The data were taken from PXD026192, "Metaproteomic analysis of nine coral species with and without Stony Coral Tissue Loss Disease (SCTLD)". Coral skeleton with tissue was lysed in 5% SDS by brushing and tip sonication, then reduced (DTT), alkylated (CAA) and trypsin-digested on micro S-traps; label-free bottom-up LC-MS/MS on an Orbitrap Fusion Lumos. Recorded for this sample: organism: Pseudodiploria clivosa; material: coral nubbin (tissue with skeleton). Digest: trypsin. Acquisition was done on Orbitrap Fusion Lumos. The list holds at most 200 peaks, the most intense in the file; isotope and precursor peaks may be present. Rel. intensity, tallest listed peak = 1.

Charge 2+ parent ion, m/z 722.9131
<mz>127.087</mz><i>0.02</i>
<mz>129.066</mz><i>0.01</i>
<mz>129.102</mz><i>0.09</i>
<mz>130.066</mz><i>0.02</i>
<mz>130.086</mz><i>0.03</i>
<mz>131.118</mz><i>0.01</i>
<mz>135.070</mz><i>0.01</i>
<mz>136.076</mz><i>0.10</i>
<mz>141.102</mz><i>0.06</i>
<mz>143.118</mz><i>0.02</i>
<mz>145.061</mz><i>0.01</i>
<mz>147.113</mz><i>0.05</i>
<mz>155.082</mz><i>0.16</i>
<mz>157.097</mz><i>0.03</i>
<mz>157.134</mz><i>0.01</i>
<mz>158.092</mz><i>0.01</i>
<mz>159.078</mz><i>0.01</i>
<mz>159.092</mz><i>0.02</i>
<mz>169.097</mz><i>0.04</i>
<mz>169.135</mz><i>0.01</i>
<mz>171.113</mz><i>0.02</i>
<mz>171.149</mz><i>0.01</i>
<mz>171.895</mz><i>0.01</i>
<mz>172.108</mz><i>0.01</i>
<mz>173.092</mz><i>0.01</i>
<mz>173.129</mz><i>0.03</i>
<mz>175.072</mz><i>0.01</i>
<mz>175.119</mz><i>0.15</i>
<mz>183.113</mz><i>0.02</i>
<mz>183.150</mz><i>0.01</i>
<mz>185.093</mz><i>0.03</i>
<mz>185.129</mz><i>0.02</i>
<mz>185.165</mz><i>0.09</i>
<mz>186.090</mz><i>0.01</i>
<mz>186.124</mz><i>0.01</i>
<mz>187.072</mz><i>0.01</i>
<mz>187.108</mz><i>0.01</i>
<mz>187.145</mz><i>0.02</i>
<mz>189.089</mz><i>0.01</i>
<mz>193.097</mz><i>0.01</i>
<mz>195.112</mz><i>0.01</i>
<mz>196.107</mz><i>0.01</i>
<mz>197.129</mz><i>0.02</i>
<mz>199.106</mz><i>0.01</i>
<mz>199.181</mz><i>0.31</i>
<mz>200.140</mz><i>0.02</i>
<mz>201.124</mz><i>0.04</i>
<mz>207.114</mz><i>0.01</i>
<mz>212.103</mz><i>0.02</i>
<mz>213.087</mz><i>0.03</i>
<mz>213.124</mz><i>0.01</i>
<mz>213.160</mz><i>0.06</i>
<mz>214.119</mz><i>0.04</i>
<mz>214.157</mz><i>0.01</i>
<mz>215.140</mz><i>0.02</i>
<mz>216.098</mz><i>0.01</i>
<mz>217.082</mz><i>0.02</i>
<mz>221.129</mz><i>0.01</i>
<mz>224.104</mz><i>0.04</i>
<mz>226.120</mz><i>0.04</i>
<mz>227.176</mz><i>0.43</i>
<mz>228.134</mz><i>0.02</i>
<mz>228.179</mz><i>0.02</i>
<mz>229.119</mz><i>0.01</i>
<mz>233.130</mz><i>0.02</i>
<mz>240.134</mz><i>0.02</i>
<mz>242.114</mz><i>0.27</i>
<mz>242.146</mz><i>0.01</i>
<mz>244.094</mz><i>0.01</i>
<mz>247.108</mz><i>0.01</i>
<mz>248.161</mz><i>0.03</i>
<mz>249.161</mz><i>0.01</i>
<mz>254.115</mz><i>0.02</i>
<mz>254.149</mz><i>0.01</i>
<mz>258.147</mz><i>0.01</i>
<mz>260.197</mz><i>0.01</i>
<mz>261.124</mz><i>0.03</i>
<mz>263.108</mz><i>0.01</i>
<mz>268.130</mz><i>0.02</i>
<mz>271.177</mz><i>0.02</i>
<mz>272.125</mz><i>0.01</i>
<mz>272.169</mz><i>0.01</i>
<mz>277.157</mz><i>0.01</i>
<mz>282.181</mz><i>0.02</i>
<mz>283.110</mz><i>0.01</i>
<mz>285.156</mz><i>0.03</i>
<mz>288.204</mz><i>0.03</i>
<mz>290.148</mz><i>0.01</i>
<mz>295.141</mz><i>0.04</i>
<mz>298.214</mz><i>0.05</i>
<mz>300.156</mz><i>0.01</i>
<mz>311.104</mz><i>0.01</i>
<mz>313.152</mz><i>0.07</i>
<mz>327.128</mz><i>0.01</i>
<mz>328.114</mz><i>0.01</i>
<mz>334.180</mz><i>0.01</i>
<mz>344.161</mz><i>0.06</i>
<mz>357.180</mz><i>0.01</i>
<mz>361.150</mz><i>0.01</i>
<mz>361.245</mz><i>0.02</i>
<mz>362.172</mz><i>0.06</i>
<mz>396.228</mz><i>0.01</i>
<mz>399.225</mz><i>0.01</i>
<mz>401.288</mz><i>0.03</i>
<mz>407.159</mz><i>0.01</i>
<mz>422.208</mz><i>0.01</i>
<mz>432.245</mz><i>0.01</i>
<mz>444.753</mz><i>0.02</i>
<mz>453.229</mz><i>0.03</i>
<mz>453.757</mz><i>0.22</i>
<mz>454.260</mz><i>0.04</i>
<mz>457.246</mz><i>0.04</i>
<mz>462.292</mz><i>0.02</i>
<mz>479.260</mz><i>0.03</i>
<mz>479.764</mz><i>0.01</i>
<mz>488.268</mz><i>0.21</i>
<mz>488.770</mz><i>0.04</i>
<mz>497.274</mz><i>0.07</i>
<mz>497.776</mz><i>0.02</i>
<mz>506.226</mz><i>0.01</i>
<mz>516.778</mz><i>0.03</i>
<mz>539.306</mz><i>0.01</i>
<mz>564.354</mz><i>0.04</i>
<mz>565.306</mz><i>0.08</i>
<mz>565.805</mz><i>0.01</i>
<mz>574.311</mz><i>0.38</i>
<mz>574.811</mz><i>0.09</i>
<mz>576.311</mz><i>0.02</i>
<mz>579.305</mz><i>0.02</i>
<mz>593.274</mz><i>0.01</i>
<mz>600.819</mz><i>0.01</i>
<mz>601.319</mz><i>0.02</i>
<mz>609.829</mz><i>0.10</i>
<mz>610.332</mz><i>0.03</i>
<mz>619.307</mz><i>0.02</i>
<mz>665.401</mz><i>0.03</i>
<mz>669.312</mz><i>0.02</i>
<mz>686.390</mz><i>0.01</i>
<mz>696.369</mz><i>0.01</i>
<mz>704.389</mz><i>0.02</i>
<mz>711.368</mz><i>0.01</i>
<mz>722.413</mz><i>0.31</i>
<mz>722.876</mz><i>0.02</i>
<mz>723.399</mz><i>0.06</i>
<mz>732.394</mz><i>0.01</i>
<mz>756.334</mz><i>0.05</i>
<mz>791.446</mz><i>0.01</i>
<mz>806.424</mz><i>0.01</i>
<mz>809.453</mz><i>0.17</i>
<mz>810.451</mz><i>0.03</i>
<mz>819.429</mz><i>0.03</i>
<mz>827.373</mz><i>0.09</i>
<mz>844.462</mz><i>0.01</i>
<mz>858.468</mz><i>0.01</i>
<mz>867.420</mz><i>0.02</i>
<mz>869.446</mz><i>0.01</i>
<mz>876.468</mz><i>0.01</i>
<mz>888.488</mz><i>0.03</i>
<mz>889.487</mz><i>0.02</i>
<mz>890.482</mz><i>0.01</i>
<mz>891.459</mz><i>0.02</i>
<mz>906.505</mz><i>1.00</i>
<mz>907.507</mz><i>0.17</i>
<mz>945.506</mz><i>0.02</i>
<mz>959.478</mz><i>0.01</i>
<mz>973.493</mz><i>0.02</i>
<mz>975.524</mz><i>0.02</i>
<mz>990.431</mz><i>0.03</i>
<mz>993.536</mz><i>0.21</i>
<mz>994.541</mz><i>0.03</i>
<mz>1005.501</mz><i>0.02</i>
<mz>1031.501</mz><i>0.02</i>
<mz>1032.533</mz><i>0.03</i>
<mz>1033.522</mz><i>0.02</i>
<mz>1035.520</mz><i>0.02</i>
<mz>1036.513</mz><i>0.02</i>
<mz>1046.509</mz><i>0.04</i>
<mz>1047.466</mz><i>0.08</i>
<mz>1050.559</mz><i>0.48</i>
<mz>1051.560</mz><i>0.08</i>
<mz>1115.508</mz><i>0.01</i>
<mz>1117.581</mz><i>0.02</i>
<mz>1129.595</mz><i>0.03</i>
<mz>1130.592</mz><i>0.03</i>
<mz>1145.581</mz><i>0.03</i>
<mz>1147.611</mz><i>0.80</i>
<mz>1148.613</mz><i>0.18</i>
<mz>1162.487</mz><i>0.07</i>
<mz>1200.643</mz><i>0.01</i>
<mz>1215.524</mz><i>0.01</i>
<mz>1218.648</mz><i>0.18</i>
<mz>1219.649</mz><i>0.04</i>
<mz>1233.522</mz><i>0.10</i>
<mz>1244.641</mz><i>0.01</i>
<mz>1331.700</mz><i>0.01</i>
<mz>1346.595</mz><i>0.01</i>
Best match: LLAPGSPSGTYLIR
Posterior probability: 0.99
Formula: C66H109N17O19
Theoretical neutral mass: 1443.8086 Da
Bonds covered: 11 of 13
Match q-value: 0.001
Neutral mass: 1443.812 Da
Residues whose order the peaks leave open: S8-G9
Peak labels: 127.087 is internal PG-CO, 136.076 is Imm-Y, 141.102 is internal AP-CO, 145.061 is internal GS, 155.082 is internal PG, 157.097 is internal SP-CO, 157.134 is internal LA-CO, 158.092 is y1-NH3, 159.078 is internal GT, 169.097 is internal AP, 175.119 is y1, 185.093 is internal SP, 185.129 is internal LA, 199.181 is a2, 224.104 is internal PGS-H2O, 226.120 is internal APG, 227.176 is b2, 228.179 is b2 iso1, 242.114 is internal PGS, 249.161 is internal YL-CO, 254.115 is internal SPS-H2O, 271.177 is y2-NH3, 272.125 is internal SPS, 277.157 is internal YL, 282.181 is internal LAP, 288.204 is y2, 298.214 is b3, 313.152 is internal APGS, 396.228 is y7-H2O++, 401.288 is y3, 444.753 is y8-H2O++, 453.757 is y8++, 454.260 is y8++ iso1, 488.268 is y9-H2O++, 488.770 is y9-H2O++ iso1, 497.274 is y9++, 497.776 is y9++ iso1, 506.226 is internal PSGTY, 516.778 is y10-H2O++, 564.354 is y4, 565.306 is y11-H2O++, 565.805 is y11-H2O++ iso1, 574.311 is y11++, 574.811 is y11++ iso1, 600.819 is y12-H2O++, 601.319 is y12-NH3++, 609.829 is y12++, 610.332 is y12++ iso1, 619.307 is internal PSGTYL, 665.401 is y5, 791.446 is y7-H2O, 809.453 is y7, 810.451 is y7 iso1, 888.488 is y8-H2O, 889.487 is y8-H2O iso1, 906.505 is y8, 907.507 is y8 iso1, 975.524 is y9-H2O, 993.536 is y9, 994.541 is y9 iso1, 1050.559 is y10, 1051.560 is y10 iso1, 1129.595 is y11-H2O, 1130.592 is y11-H2O iso1, 1147.611 is y11, 1148.613 is y11 iso1, 1200.643 is y12-H2O, 1218.648 is y12, 1219.649 is y12 iso1